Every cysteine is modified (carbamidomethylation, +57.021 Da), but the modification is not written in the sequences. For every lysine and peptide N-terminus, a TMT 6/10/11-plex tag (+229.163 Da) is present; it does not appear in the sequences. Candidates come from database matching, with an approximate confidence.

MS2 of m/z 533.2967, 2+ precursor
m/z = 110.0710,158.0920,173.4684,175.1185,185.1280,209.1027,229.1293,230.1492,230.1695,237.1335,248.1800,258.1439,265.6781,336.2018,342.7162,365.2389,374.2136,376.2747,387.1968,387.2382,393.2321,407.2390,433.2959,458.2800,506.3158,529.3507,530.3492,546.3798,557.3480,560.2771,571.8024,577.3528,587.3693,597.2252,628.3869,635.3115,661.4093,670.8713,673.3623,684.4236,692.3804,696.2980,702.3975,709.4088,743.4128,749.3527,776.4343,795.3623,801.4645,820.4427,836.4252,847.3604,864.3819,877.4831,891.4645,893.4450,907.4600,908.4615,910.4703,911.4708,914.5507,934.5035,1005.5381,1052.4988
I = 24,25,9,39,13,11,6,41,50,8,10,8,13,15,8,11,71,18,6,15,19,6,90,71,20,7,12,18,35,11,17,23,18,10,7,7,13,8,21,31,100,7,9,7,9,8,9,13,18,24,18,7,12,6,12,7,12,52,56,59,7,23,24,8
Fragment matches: 175.1185 is y1 | 374.2136 is y3 | 560.2771 is y5 | 673.3623 is y6 | 393.2321 is b1 | 506.3158 is b2 | 577.3528 is b3 | 692.3804 is b4 | 820.4427 is b5 | 158.0920 is y1-NH3 | 229.1293 is y2-NH3 | 365.2389 is a1 | 230.1695 is intact tag
Candidates:
  YLADQAR (firm)
PTMs: only the fixed ones
Molecular formula: C44[13C]4H77N12[15N]O14
Share of listed intensity explained: 31%
Bond coverage: 6 of 6
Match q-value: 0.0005
From protein: NADH dehydrogenase [ubiquinone] 1 alpha subcomplex subunit 13 (CTHT_0049240, G0SB83)
Species: Chaetomium thermophilum
Neutral mass: 1064.579 Da
Stretches of unproven order: none

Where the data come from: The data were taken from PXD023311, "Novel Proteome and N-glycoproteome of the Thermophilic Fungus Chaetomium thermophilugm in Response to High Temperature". In terms of species, the sample is from Thermochaetoides thermophila. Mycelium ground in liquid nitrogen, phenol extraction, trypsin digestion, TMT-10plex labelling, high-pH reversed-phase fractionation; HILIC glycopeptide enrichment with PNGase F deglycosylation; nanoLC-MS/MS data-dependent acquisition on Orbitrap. Sample details: strain: CGMCC 3.17990; material: mycelium; medium: CCM medium; time: 3 days growth; temperature: 30, 50 and 55 °C mixed in one TMT set; fraction: 5. The sample was digested using trypsin. Acquisition: HCD on Q Exactive Plus.